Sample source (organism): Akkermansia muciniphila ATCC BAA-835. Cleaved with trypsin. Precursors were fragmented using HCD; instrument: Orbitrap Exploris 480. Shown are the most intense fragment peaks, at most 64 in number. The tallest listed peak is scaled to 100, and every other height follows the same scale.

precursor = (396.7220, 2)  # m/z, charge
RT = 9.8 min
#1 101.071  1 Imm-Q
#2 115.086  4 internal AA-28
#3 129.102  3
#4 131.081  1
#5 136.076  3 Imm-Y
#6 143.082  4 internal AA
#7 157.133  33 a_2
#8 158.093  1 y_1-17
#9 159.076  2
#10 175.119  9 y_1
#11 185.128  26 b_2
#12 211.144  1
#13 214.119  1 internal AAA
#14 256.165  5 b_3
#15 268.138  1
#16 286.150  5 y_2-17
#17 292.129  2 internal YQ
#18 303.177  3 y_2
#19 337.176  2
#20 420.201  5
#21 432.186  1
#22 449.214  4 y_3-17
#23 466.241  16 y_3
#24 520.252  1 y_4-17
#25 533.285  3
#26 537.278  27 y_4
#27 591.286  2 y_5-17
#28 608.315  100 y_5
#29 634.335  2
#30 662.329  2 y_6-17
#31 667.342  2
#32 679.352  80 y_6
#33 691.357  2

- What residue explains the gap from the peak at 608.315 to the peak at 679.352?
  Spacing 71.037 -> alanine (A), residue mass 71.037.

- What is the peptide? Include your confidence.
  IAAAYQR
Confidence in the match: firm, 99%
Also possible: -
Probably mixed in: TGTLCAAR (2+), giving 159.076 -> b_2, 420.201 -> y_4, 533.285 -> y_5, 634.335 -> y_6, 691.357 -> y_7